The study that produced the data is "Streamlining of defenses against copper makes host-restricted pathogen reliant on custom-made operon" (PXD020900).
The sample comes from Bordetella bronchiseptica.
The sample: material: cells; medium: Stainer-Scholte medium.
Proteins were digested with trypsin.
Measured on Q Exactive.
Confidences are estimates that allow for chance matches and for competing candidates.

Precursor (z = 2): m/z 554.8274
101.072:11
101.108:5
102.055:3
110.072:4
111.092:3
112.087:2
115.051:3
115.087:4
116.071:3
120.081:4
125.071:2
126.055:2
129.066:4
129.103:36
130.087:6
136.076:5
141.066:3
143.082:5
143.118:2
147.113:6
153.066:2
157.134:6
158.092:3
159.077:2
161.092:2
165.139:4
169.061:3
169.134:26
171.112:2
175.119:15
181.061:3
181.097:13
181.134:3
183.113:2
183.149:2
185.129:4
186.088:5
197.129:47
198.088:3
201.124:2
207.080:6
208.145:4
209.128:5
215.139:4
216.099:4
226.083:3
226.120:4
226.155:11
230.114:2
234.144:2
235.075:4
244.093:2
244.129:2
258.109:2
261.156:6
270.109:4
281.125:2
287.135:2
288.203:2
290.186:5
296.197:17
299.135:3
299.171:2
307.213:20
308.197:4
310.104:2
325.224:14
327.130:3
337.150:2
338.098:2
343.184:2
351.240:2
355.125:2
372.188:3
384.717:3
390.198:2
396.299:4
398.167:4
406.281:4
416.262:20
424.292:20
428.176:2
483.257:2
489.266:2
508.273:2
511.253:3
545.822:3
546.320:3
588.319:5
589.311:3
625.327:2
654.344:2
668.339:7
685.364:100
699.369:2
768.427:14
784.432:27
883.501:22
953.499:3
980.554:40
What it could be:
- KPVVPGDQLR 99%
Mods: none | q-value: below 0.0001 | Organism: Bordetella bronchiseptica | Observed mass: 1107.640 Da
Marked peaks:
101.072,imm(Q)
101.108,a1+
112.087,imm(R-NH3)
158.092,y1-NH3+
169.134,PV-CO internal
175.119,y1+
197.129,PV internal
208.145,b2-H2O+
209.128,b2-NH3+
216.099,DQ-CO internal
226.155,b2+
244.093,DQ internal
270.109,PGD internal
288.203,y2+
296.197,PVV internal
307.213,b3-H2O+
308.197,b3-NH3+
325.224,b3+
343.184,y6++
396.299,a4+
398.167,PGDQ internal
406.281,b4-H2O+
416.262,y3+
424.292,b4+
511.253,PGDQL internal
545.822,precursor-H2O++
546.320,precursor-NH3++
668.339,y6-NH3+
685.364,y6+
784.432,y7+
883.501,y8+
980.554,y9+